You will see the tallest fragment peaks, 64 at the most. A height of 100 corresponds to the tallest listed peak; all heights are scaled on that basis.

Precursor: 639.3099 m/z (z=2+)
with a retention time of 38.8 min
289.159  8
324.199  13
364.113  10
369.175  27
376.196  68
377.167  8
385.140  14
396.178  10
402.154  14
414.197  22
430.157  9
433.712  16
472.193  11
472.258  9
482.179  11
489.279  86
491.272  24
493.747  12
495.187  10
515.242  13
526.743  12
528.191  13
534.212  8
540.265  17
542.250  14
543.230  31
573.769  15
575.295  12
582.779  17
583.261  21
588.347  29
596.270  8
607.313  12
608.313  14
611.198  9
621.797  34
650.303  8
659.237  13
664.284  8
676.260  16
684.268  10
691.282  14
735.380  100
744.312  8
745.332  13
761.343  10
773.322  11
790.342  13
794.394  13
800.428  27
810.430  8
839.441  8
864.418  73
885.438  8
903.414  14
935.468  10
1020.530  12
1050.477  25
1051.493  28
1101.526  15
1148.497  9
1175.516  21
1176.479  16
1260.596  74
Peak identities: [(289.159, "y2"), (376.196, "y3"), (414.197, "b4"), (430.157, "int(NDAE)"), (472.258, "y4-NH3"), (489.279, "y4"), (515.242, "a5"), (543.230, "b5"), (573.769, "y10-H2O++"), (582.779, "y10++"), (588.347, "y5"), (607.313, "precursor-CH4SO++"), (735.380, "y6"), (800.428, "y7-CH4SO"), (864.418, "y7"), (935.468, "y8"), (1050.477, "y9")]
Rank 1: LNDAEM(+15.99)VLSNR
Reliability: 99%
Molecular formula: C51H88N16O20S
Mass error: -2.3 ppm
Protein match: DUF4266 domain-containing protein (SAMN05444388_1259, A0A1M5W903)
Precursor neutral mass: 1276.605 Da

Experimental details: organism=Flavobacterium johnsoniae. Sample details: medium: CYE medium. The digest was prepared with trypsin. Spectrometer: timsTOF Pro.